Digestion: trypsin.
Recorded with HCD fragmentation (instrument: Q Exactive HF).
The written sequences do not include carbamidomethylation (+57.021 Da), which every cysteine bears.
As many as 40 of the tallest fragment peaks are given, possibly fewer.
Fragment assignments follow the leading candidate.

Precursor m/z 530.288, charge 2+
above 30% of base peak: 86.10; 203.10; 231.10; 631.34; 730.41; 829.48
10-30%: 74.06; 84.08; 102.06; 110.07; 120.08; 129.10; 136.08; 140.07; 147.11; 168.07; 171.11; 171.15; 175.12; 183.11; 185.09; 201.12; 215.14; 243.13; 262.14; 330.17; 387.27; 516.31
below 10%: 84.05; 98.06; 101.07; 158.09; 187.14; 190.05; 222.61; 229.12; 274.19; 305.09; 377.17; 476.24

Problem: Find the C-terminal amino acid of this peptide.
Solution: Arginine, R.

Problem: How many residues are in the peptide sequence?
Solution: Residues: 9.

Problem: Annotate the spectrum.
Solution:
  175.12 y1
  274.19 y2
  387.27 y3
  516.31 y4
  631.34 y5
  730.41 y6
  829.48 y7
  231.10 b2
  330.17 b3
  158.09 y1-NH3
  74.06 a1
  203.10 a2
  201.12 int. EV-CO
  215.14 int. EL-CO
  229.12 int. EV
  243.13 int. EL
  84.05 imm. E-H2O
  86.10 imm. L/I
  102.06 imm. E

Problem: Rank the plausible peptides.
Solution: TEVVDELVR (high)

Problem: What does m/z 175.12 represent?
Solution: What appears at m/z 175.12 is y1, namely the last residue (R), charge 1+.